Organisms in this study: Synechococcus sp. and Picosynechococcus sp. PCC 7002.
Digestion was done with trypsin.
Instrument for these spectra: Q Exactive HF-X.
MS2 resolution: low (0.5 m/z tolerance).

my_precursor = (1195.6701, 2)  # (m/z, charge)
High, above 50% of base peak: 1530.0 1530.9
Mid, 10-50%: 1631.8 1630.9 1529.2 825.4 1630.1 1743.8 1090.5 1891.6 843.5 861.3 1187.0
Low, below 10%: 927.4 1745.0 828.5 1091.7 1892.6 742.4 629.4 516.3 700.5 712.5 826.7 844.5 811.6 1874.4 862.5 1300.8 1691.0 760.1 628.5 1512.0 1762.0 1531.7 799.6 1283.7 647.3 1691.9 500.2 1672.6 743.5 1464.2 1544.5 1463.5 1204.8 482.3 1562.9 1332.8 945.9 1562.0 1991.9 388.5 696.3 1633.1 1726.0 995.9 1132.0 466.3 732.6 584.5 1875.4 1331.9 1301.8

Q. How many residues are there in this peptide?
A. 22 amino acid residues.

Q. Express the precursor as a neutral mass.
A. With 1.00728 as the proton mass, (m/z − 1.00728) × 2 = 2389.326 Da.

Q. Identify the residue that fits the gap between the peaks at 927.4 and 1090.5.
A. The gap equals 163.1 and corresponds to tyrosine (Y), which has a residue mass of 163.1.

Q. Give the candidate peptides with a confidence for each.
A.
1) TLGEVFLTPTQIYVQAIQGALK	almost certain

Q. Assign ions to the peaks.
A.
1530.0: y14
1530.9: y14 iso1
1631.8: y15 iso1
1630.9: y15
1743.8: y16 or b16-H2O
1090.5: y10
843.5: b8-H2O
861.3: b8
927.4: y9
828.5: y8
1091.7: y10 iso1
742.4: b7-H2O
516.3: y5
700.5: y7
844.5: b8-H2O iso1
811.6: y8-NH3
862.5: b8 iso1
1300.8: b12
1691.0: b15
1762.0: b16
1283.7: b12-NH3
647.3: b6
1691.9: b15 iso1
500.2: b5
743.5: b7-H2O iso1
482.3: b5-H2O
1562.9: b14
945.9: y17++
388.5: y4
1726.0: y16-H2O
1331.9: y12
1301.8: b12 iso1

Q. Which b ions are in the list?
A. b5, b6, b8, b12, b14, b15 and b16.

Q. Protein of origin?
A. Phosphoribosylformylglycinamidine cyclo-ligase (purM, B1XNH7, Picosynechococcus sp.), residues 213 to 234.

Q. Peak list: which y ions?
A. y4, y5, y7, y8, y9, y10, y12, y14, y15 and y17.

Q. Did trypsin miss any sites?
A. No missed sites.